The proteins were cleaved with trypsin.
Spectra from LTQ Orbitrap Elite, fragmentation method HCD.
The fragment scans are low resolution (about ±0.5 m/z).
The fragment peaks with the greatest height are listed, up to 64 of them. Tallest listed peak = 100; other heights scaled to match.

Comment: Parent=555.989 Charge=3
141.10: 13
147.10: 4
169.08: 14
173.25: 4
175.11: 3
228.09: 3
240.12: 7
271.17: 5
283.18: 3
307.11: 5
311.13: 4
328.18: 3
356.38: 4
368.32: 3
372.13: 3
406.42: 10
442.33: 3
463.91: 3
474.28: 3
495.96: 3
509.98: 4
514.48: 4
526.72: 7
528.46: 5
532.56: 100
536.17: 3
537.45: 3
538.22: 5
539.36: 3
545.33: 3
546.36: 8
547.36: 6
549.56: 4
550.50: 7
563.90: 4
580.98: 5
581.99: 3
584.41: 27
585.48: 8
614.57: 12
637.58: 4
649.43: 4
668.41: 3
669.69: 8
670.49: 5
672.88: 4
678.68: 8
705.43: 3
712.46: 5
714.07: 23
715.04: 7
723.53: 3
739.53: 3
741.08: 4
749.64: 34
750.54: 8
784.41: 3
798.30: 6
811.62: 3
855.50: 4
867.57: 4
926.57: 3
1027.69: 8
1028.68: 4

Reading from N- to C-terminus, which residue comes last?
Lysine (K).

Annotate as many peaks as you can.
a2 = 141.10; y1 = 147.10; b2 = 169.08; b3 = 240.12; b4 = 311.13; y7++ = 406.42; y8++ = 463.91; y9++ = 514.48; y15+++ = 532.56; y10++ = 563.90; y5 = 584.41; y5 iso1 = 585.48; y11++ = 614.57; y12-H2O++ or y12-NH3++ = 669.69; y12++ = 678.68; y6 = 712.46; y13++ = 714.07; y14++ = 749.64; y7 = 811.62; b9 = 855.50; y8 = 926.57; y9 = 1027.69; y9 iso1 = 1028.68

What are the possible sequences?
APAAQTVTDVKPLNLK
Confidence in the match: very strong

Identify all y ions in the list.
y1, y5, y6, y7, y8, y9, y10, y11, y12, y13, y14 and y15.

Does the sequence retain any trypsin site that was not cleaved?
No missed sites.

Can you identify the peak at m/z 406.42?
The ion y7++ accounts for m/z 406.42: the last 7 residues (VKPLNLK), charge 2+.

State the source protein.
SLH domain-containing protein (Ccel_3398, B8I1Q1, Ruminiclostridium cellulolyticum), residues 224 to 239.